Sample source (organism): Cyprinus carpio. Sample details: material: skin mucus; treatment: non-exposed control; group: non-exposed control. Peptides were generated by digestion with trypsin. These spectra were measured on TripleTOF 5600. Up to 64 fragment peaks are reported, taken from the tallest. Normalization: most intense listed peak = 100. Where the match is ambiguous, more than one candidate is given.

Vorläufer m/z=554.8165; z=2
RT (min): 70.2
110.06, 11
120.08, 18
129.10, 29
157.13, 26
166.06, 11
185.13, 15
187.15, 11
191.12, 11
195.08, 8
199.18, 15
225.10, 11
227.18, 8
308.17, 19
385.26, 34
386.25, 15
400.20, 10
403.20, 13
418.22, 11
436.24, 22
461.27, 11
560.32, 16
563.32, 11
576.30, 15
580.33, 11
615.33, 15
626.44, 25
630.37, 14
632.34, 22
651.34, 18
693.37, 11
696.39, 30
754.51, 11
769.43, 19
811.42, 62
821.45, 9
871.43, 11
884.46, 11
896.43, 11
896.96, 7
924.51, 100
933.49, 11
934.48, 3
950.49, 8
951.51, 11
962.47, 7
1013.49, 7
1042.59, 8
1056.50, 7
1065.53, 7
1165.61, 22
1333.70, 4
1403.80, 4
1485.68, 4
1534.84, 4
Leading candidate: ALLDFLTTSK
Conf.: 99%
Mods: none
Elemental formula: C51H85N11O16
Monoisotopic mass: 1107.6176 Da
Precursor mass error: +0.8 ppm
Measured neutral mass: 1107.618 Da
Fragment annotation:
* 120.08 = immonium F
* 129.10 = y1-18
* 157.13 = a2
* 185.13 = b2
* 436.24 = y4
* 560.32 = b5
* 696.39 = y6
* 811.42 = y7
* 924.51 = y8